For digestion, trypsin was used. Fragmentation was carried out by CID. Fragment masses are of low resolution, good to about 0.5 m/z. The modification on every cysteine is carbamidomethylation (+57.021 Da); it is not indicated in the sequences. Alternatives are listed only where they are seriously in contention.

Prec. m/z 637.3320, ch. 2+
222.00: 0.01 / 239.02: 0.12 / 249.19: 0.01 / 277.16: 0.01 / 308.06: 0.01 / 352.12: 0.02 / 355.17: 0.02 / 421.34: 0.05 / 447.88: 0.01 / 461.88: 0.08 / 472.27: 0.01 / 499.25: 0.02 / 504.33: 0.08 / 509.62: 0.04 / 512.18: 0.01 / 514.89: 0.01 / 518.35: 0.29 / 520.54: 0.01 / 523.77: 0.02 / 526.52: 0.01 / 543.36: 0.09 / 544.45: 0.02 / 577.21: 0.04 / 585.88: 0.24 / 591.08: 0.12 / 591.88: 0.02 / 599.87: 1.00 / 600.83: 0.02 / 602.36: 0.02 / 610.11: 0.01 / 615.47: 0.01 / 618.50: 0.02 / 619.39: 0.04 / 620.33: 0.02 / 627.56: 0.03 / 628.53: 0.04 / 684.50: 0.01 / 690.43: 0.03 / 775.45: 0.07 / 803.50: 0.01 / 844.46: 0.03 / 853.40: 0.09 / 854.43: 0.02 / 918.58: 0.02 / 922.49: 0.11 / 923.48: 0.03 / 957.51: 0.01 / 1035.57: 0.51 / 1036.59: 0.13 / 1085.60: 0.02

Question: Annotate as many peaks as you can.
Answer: y2 = 239.02, y4 = 499.25, y7 = 853.40, b4 = 421.34, b5 = 518.35, b7 = 775.45, b8 = 922.49, b8++ = 461.88, b9 = 1035.57, b10++ = 599.87, a6 = 619.39, parent-H2O++ = 628.53, y7 iso1 = 854.43, b8 iso1 = 923.48, b9 iso1 = 1036.59

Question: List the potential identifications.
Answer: LHGLPEQFLYG (prob. 0.99)

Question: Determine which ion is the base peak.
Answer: m/z 599.87 corresponds to b10++, i.e. the first 10 residues (LHGLPEQFLY), charge 2+.